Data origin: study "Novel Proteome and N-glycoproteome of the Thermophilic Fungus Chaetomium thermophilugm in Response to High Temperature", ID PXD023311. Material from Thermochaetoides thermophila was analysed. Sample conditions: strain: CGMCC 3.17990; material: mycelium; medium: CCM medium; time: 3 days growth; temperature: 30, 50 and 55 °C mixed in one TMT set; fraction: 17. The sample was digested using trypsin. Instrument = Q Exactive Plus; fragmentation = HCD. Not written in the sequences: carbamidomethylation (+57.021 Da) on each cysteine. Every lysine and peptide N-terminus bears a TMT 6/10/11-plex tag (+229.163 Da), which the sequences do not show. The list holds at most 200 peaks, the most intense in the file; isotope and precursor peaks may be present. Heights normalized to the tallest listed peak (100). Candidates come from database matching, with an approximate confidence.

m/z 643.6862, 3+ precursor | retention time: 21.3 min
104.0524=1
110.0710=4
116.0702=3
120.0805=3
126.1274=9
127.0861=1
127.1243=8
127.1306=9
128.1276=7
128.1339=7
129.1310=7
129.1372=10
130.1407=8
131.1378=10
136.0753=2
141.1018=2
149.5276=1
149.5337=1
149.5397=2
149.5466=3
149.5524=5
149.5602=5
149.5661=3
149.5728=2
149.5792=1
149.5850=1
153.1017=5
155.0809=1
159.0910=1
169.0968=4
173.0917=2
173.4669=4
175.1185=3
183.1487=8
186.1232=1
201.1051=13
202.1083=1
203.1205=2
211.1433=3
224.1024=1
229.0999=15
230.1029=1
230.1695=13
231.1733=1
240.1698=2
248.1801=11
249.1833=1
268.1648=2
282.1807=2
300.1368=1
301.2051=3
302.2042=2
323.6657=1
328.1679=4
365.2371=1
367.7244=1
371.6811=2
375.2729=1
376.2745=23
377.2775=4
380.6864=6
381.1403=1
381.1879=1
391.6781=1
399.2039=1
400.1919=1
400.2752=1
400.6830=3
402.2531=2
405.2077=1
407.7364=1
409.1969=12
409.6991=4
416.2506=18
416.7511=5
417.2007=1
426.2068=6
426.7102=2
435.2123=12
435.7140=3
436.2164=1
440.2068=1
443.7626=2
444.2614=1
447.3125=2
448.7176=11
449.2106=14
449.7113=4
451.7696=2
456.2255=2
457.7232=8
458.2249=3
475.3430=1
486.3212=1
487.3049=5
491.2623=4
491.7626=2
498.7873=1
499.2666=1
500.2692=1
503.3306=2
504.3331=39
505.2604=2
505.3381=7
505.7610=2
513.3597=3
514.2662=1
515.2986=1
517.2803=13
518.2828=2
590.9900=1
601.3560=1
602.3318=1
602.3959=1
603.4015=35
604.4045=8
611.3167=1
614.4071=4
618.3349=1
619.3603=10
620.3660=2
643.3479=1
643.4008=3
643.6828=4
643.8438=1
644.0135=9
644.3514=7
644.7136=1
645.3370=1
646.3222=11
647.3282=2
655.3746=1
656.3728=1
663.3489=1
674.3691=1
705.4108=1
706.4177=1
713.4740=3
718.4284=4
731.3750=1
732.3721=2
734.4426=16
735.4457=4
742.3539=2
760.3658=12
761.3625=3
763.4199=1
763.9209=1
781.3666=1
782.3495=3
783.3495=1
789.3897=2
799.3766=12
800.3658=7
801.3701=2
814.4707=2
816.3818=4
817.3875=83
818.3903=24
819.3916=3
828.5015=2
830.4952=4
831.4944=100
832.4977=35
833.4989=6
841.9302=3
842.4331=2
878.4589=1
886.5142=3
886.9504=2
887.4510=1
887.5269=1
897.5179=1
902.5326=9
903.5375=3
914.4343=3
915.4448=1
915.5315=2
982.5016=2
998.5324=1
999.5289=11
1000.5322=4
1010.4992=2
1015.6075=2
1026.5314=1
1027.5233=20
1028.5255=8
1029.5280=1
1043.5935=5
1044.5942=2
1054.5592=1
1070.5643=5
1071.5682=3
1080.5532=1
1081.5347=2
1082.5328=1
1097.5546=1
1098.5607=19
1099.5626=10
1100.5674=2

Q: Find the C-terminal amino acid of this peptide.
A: Lysine, written K.

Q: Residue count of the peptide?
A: It contains 14 residues.

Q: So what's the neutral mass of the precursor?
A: Taking the proton mass 1.00728 off the m/z and then multiplying by 3 gives 1928.037 Da.

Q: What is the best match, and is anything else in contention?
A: ATDENGPLAPMVQK (prob. 99%)

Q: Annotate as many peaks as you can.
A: 104.0524 [immonium M] | 126.1274 [tag reporter] | 127.0861 [int(GP-CO)] | 127.1243 [tag reporter] | 127.1306 [tag reporter] | 128.1276 [tag reporter] | 128.1339 [tag reporter] | 129.1310 [tag reporter] | 129.1372 [tag reporter] | 130.1407 [tag reporter] | 131.1378 [tag reporter] | 141.1018 [int(AP-CO)] | 155.0809 [int(GP)] | 169.0968 [int(AP)] | 183.1487 [int(PL-CO)] | 201.1051 [int(PM-CO)] | 202.1083 [int(PM-CO) M+1] | 211.1433 [int(PL)] | 229.0999 [int(PM)] | 230.1029 [int(PM) M+1] | 230.1695 [tag ion] | 231.1733 [tag ion M+1] | 268.1648 [int(GPL)] | 282.1807 [int(PLA)] | 300.1368 [int(APM)] | 301.2051 [b1] | 302.2042 [y3++] | 328.1679 [int(PMV)] | 367.7244 [y4++] | 376.2745 [y1] | 377.2775 [y1 M+1] | 399.2039 [int(APMV)] | 402.2531 [b2] | 407.7364 [y5-NH3++] | 416.2506 [y5++] | 416.7511 [y5++ M+1] | 451.7696 [y6++] | 456.2255 [int(PMVQ)] | 486.3212 [y2-H2O] | 487.3049 [y2-NH3] | 499.2666 [b3-H2O] | 504.3331 [y2] | 505.3381 [y2 M+1] | 517.2803 [b3] | 518.2828 [b3 M+1] | 603.4015 [y3] | 604.4045 [y3 M+1] | 643.6828 [precursor+++] | 646.3222 [b4] | 647.3282 [b4 M+1] | 732.3721 [a5] | 734.4426 [y4] | 735.4457 [y4 M+1] | 742.3539 [b5-H2O] | 760.3658 [b5] | 761.3625 [b5 M+1] | 789.3897 [a6] | 799.3766 [b6-H2O] | 800.3658 [b6-NH3] | 801.3701 [b6-NH3 M+1] | 814.4707 [y5-NH3] | 817.3875 [b6] | 818.3903 [b6 M+1] | 819.3916 [b6 M+2] | 831.4944 [y5] | 832.4977 [y5 M+1] | 833.4989 [y5 M+2] | 902.5326 [y6] | 903.5375 [y6 M+1] | 914.4343 [b7] | 915.4448 [b7 M+1] | 999.5289 [a8] | 1000.5322 [a8 M+1] | 1010.4992 [b8-NH3] | 1015.6075 [y7] | 1027.5233 [b8] | 1028.5255 [b8 M+1] | 1029.5280 [b8 M+2] | 1070.5643 [a9] | 1071.5682 [a9 M+1] | 1080.5532 [b9-H2O] | 1081.5347 [b9-NH3] | 1082.5328 [b9-NH3 M+1] | 1098.5607 [b9] | 1099.5626 [b9 M+1] | 1100.5674 [b9 M+2]

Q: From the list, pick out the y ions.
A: y1, y2, y3, y4, y5, y6 and y7.